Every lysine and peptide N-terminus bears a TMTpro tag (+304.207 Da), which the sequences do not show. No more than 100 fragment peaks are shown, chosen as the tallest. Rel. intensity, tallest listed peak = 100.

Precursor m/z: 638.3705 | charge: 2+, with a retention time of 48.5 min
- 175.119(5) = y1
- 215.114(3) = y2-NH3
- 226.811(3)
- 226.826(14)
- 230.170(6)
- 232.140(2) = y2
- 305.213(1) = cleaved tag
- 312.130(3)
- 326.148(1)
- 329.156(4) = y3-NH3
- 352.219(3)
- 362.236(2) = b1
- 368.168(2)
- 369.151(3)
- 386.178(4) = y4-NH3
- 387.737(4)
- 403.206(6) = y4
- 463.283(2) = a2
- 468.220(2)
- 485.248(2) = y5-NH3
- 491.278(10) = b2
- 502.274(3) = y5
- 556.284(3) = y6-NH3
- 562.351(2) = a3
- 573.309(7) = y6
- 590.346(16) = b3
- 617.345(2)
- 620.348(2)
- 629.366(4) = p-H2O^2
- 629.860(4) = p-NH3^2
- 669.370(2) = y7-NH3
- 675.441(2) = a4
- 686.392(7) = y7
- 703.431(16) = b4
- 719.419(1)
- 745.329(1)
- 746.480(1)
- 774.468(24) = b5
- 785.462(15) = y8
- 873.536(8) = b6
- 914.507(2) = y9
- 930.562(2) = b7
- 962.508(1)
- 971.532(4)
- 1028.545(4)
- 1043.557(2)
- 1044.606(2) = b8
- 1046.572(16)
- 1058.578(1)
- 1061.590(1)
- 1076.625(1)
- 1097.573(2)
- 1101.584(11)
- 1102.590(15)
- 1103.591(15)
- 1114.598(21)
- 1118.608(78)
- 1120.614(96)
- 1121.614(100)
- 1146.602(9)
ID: GEVLAVGNGR - near certain, 99%
Share of listed intensity explained: 28%
Cleavages seen: 9 of 9
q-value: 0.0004
Residues whose order the peaks leave open: none

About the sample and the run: Digestion: trypsin. For these measurements the instrument was Orbitrap Fusion Lumos.